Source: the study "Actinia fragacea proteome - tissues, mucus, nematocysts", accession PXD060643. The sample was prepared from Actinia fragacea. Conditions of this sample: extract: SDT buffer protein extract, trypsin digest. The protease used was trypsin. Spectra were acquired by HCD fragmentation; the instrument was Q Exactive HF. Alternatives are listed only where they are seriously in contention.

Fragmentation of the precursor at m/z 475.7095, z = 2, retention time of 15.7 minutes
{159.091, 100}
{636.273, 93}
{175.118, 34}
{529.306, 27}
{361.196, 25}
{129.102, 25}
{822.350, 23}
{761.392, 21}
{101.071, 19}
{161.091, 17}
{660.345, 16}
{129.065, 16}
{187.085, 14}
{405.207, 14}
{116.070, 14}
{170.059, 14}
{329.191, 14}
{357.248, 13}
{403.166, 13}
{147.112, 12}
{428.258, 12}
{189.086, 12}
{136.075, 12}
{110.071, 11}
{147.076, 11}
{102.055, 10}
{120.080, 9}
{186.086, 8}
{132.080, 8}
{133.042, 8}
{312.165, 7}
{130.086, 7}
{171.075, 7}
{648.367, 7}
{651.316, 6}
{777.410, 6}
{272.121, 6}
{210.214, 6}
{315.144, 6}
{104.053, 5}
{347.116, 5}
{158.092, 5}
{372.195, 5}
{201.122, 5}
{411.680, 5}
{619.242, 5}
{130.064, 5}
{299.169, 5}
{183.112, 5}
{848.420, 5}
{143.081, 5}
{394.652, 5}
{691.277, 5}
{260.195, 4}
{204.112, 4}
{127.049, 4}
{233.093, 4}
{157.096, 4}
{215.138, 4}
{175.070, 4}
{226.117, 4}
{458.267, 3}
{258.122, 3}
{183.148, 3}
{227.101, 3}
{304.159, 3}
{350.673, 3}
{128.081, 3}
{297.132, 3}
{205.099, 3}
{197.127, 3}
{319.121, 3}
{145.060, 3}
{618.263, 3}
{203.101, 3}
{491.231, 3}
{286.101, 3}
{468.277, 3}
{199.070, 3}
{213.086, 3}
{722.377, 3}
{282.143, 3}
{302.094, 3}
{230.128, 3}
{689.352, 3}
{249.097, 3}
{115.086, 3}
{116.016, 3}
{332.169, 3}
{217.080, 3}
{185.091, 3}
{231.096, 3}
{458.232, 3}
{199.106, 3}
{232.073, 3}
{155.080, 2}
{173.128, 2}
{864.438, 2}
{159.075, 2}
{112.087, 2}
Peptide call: GAWC[+57.0215]ATER
How sure: 95%
Elemental formula: C39H59N13O13S
Calculated mass: 949.4076 Da
Precursor mass error: -3.3 ppm
Intensity explained: 41%
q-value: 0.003
Source protein: Metalloendopeptidase (LOC116303691, A0A6P8IRY5)
Position in protein: 484-491
Precursor neutral mass: 949.404 Da
Termini: one end was not made by the enzyme
Assignments: 175.118 is y1 | 304.159 is y2 | 405.207 is y3 | 636.273 is y5 | 822.350 is y6 | 411.680 is y6(2+) | 129.065 is b2 | 315.144 is b3 | 158.092 is y1-NH3 | 458.232 is y4-H2O | 618.263 is y5-H2O | 619.242 is y5-NH3 | 403.166 is y6-NH3(2+) | 297.132 is b3-H2O | 101.071 is a2 | 102.055 is E immonium | 112.087 is R-NH3 immonium | 133.042 is C(cam) immonium | 159.091 is W immonium